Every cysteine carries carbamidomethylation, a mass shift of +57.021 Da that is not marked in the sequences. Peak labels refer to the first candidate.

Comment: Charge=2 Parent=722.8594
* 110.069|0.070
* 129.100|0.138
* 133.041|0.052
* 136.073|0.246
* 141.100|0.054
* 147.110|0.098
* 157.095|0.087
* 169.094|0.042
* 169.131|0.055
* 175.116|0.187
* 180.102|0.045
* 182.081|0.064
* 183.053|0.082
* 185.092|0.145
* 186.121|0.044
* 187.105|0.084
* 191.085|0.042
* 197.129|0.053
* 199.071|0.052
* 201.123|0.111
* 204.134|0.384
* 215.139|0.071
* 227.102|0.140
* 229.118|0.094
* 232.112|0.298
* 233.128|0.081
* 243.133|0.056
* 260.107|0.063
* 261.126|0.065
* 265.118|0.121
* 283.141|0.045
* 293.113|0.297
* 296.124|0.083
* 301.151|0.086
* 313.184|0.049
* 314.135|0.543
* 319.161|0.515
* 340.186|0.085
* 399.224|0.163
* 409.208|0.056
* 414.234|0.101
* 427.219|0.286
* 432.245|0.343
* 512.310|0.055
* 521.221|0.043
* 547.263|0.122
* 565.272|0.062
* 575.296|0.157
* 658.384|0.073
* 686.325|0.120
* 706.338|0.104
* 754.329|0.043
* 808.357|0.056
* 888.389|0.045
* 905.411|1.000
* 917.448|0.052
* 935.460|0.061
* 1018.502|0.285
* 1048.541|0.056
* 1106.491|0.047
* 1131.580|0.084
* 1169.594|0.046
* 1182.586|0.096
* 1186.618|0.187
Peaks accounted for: a(2) (157.10), y(1) (175.12), b(2) (185.09), b(3)-H2O (296.12), b(3) (314.14), int(PEI) (340.19), a(4) (399.22), b(4)-H2O (409.21), b(4) (427.22), y(4)-H2O (547.26), y(4) (565.27), y(7) (808.36), y(8)-NH3 (888.39), y(8) (905.41), y(9) (1018.50), y(10) (1131.58)
Best hit: SPEIIPGGEW(ox)TSR (medium)

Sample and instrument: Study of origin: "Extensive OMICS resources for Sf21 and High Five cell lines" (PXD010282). Species in the dataset: Spodoptera frugiperda and Trichoplusia ni. Sample conditions: strain: Sf21; material: cells; extract: tryptic peptides, high pH reversed-phase prefractionated; method: MaxQuant Andromeda peak list, HCD FTMS. Protease: trypsin. Where isotope peaks gave a fragment's charge, it was converted to its singly charged m/z.